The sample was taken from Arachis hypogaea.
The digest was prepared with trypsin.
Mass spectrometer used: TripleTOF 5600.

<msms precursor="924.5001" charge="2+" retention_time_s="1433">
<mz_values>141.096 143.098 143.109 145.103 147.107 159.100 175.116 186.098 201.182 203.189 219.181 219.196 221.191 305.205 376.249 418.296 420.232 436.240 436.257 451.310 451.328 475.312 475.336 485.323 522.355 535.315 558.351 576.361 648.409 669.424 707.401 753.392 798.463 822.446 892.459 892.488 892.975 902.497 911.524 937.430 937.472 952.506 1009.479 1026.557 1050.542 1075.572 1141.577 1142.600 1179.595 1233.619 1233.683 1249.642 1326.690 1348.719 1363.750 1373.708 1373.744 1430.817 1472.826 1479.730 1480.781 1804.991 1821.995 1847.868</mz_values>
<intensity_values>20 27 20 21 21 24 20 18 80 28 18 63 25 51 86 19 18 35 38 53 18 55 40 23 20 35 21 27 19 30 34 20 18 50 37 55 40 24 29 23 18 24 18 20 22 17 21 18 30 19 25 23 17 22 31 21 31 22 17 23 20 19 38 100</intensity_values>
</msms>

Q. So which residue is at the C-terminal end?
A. Residue: lysine (K).

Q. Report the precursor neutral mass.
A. The value is 1846.986 Da, the product of (m/z − 1.00728) and 2.

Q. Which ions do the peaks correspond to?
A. b1 = 376.249, y1 = 451.310, b2 = 475.312, y2 = 522.355, b3-H2O = 558.351, b3 = 576.361, y3 = 669.424, b4 = 707.401, y4 = 798.463, b5 = 822.446, b6 = 937.472, y6 = 1026.557, b7 = 1050.542, b8 = 1179.595, y9 = 1373.708

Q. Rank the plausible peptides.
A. (+304.21)-AVTMN(+0.98)DLEFAK(+304.21)
ID confidence: 98%

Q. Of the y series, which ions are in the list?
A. y1, y2, y3, y4, y6 and y9.

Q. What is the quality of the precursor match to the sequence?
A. Referenced to the computed m/z of 924.5053, the error is -5.6 ppm.

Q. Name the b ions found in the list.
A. b1, b2, b3, b4, b5, b6, b7 and b8.

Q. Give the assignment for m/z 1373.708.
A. The ion observed at m/z 1373.708 is y9. It represents the last 9 residues (TMNDLEFAK), charge 1+.